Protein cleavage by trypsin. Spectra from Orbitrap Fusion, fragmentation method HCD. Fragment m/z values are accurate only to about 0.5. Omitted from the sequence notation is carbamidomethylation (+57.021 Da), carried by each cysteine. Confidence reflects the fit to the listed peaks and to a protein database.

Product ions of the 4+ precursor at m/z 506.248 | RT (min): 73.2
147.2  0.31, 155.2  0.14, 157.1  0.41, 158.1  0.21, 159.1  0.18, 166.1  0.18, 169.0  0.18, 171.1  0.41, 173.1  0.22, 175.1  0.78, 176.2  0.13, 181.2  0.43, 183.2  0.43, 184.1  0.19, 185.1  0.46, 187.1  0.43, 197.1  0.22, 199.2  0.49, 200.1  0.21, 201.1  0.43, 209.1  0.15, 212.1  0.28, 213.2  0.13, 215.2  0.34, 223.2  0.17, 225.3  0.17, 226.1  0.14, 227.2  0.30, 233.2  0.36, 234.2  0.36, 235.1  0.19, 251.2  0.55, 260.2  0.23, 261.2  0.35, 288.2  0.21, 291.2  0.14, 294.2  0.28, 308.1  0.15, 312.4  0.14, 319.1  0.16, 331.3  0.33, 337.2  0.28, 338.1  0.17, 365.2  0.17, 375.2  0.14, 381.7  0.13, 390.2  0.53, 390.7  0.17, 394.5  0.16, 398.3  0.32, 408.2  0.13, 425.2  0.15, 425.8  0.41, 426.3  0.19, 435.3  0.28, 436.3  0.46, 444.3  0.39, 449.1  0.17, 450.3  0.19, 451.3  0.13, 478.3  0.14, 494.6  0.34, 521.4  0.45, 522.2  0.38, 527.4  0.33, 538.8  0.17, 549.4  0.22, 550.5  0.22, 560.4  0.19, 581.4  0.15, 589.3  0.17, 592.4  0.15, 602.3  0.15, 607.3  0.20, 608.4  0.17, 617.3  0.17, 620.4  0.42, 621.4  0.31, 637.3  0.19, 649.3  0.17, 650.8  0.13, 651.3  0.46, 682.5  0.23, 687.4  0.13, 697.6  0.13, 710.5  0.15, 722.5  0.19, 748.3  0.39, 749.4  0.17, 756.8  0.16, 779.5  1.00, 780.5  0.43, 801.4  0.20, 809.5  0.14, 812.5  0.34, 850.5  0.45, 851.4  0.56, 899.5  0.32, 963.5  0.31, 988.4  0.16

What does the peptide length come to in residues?
It has 18 residues.

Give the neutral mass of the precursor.
Applying (m/z − 1.00728) × 4 yields 2020.963 Da.

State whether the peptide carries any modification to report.
None to report.

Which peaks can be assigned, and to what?
mz,ion
175.1,y1 +R
288.2,y2 +L
435.3,y3 +F
607.3,y5 +GD
851.4,y7 +ED
988.4,y8 +H
602.3,y11 2+ +GAS
261.2,b2 +LF
157.1,y1-H2O
589.3,y5-H2O
801.4,b7-H2O
233.2,a2
550.5,y4 or y15 3+
650.8,y12 2+ or b12 2+
722.5,b6 or y6

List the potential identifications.
LFLHPNPGASHEDGDFLR (99%)

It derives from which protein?
glutamine--tRNA ligase (AB1Y20_022378, A0AB34JJC6), residues 589 to 606.